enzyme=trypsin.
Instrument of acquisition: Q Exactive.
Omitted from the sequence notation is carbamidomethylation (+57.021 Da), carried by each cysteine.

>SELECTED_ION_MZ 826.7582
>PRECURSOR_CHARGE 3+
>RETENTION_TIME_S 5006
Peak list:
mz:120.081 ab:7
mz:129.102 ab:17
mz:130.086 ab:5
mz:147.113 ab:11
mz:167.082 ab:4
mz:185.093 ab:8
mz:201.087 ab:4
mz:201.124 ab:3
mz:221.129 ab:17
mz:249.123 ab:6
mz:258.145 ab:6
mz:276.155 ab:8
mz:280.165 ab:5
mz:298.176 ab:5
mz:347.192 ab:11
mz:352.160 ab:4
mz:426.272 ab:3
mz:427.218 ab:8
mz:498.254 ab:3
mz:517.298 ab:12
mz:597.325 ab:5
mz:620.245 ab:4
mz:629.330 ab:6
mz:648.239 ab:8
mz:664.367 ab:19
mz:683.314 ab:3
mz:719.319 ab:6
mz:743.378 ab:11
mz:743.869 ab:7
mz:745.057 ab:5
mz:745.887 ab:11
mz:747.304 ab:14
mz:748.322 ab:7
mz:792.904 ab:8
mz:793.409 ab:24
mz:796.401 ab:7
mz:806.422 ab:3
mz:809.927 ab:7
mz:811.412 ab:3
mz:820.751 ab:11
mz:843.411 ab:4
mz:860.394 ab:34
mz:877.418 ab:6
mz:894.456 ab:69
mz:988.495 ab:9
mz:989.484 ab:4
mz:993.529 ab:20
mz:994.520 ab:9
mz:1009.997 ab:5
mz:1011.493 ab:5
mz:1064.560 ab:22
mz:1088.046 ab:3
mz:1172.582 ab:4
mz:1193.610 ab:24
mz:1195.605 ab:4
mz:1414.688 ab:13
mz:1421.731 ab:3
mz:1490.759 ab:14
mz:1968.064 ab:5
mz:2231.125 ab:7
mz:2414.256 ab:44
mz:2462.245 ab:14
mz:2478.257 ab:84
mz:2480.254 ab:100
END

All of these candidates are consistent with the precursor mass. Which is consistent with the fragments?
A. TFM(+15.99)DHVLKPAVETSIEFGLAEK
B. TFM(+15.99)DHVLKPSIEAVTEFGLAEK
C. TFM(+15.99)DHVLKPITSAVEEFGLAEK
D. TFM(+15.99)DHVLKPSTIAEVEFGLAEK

B; TFM(+15.99)DHVLKPSIEAVTEFGLAEK. Matches among the b and y ions: 18 for A, 24 for B, 16 for C and 17 for D.

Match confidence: confident
Fragment matches: immonium F (120.081) | y1-H2O (129.102) | y1-NH3 (130.086) | y1 (147.113) | int(PS-H2O) (167.082) | int(PS) (185.093) | int(EA) (201.087) | int(SI) (201.124) | a2 (221.129) | b2 (249.123) | y2-H2O (258.145) | y2 (276.155) | int(PSI-H2O) (280.165) | int(PSI) (298.176) | y3 (347.192) | int(DHV) (352.160) | int(LKPS) (426.272) | int(PSIE) (427.218) | int(PSIEA) (498.254) | y5 (517.298) | int(PSIEAV) (597.325) | a5 (620.245) | b5 (648.239) | y6 (664.367) | b6-CH4SO (683.314) | a6 (719.319) | b13^2+ (743.378) | y14^2+ (745.887) | b6 (747.304) | b14^2+ (792.904) | y7 (793.409) | b7-CH4SO (796.401) | y15^2+ (809.927) | precursor-H2O^3+ (820.751) | b7 (860.394) | y8-NH3 (877.418) | y8 (894.456) | b8 (988.495) | y9 (993.529) | b18^2+ (1009.997) | y10 (1064.560) | b10 (1172.582) | y11 (1193.610) | b12 (1414.688) | b13-CH4SO (1421.731) | y14 (1490.759) | y18 (1968.064) | precursor (2478.257)